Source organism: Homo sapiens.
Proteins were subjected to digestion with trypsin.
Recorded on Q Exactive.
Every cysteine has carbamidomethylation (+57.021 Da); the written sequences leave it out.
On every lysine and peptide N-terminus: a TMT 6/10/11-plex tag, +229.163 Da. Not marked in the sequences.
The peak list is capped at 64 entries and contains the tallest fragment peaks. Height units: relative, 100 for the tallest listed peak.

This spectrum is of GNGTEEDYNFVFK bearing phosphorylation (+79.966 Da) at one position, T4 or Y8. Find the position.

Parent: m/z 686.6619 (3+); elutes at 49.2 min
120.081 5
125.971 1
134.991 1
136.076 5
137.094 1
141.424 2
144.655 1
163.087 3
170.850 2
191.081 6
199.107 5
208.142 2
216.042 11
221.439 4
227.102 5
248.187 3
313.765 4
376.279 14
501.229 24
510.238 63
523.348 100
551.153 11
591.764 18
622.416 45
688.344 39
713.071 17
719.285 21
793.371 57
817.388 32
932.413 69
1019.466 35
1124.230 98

With the modification on Y8 there is a fit to b5 at 688.344, b6 at 817.388 and b7 at 932.413; with it on T4 there is not. GNGTEEDY[+79.9663]NFVFK, with Y8 as the site.

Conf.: 0.99
Peak annotations: 523.348: y2 | 932.413: b7 | 622.416: y3 | 688.344: b5 | 817.388: b6 | 376.279: y1 | 216.042: imm. Y(ph) | 120.081: imm. F | 136.076: imm. Y